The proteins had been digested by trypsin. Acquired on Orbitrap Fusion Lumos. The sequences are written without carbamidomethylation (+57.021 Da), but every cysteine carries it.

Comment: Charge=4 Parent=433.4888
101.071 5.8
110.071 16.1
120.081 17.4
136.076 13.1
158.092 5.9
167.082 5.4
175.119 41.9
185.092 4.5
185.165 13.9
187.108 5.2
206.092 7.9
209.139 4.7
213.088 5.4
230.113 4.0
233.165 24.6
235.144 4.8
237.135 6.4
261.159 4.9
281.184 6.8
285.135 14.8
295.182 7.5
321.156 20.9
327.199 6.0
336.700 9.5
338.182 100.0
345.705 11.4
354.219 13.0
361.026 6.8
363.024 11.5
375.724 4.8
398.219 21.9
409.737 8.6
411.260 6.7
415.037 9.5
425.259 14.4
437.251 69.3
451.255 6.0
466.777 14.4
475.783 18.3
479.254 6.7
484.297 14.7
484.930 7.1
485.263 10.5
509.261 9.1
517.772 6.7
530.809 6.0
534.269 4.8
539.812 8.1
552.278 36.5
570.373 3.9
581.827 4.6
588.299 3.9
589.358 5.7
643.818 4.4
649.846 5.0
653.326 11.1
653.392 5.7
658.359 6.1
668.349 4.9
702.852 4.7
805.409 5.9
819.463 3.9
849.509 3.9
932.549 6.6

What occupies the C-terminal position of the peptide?
Arginine, symbol R.

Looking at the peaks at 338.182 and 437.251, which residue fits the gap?
The spacing of 99.069 matches valine (V), whose residue mass is 99.068.

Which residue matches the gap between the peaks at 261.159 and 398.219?
Measured gap 137.060 versus residue mass 137.059: a match to histidine (H).

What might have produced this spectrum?
LFHVRPVTQTDVYR (prob. 99%)

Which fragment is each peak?
101.071 → Imm-Q
110.071 → Imm-H
120.081 → Imm-F
136.076 → Imm-Y
158.092 → y1-NH3+
175.119 → y1+
209.139 → int(HV-CO)
230.113 → int(TQ)
233.165 → a2+
237.135 → int(HV)
261.159 → b2+
285.135 → int(FH)
321.156 → y2-NH3+
327.199 → b5++
338.182 → y2+
375.724 → b6++
398.219 → b3+
425.259 → b7++
437.251 → y3+
466.777 → b8-H2O++
475.783 → b8++
530.809 → b9-H2O++
534.269 → y4-H2O+
539.812 → b9++
552.278 → y4+
581.827 → b10-NH3++
653.326 → y5+
653.392 → b5+
658.359 → y11-H2O++
849.509 → b7+
932.549 → b8-H2O+

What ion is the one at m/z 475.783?
mz=475.783; ion=b8++; description=the first 8 residues (LFHVRPVT), charge 2+

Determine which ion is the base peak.
Ion: y2+. m/z: 338.182. Corresponds to the last 2 residues (YR), charge 1+.

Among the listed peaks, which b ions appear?
b2, b3, b5, b6, b7, b8 and b9.